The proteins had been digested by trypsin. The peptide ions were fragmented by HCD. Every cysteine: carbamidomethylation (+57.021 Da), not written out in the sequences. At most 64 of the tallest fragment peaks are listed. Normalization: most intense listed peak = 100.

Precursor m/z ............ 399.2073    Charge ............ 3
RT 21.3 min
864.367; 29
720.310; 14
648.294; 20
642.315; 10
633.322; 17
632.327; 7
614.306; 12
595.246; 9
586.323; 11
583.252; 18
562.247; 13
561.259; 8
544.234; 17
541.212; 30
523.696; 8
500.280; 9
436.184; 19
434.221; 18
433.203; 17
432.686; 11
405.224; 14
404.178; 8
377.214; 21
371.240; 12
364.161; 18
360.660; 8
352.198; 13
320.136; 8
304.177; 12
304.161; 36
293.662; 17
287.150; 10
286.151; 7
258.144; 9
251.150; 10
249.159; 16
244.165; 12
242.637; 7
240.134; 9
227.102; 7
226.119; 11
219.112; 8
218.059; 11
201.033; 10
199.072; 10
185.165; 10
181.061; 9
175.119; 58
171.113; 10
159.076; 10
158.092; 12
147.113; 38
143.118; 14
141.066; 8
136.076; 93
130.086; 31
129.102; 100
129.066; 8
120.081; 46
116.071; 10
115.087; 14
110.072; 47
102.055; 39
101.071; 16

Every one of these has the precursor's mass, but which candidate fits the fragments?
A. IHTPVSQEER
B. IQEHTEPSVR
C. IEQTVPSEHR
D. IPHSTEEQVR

A
Matched fragment ions of the b and y series: 7 for A, 1 for B, 1 for C and 1 for D.

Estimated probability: 99%
Peak annotations:
| m/z | ion |
|---|---|
| 101.071 | immonium Q |
| 102.055 | immonium E |
| 110.072 | immonium H |
| 158.092 | y1-NH3 |
| 175.119 | y1 |
| 251.150 | b2 |
| 286.151 | y2-H2O |
| 304.161 | y2 |
| 352.198 | b3 |
| 433.203 | y3 |
| 544.234 | y4-NH3 |
| 561.259 | y4 |
| 648.294 | y5 |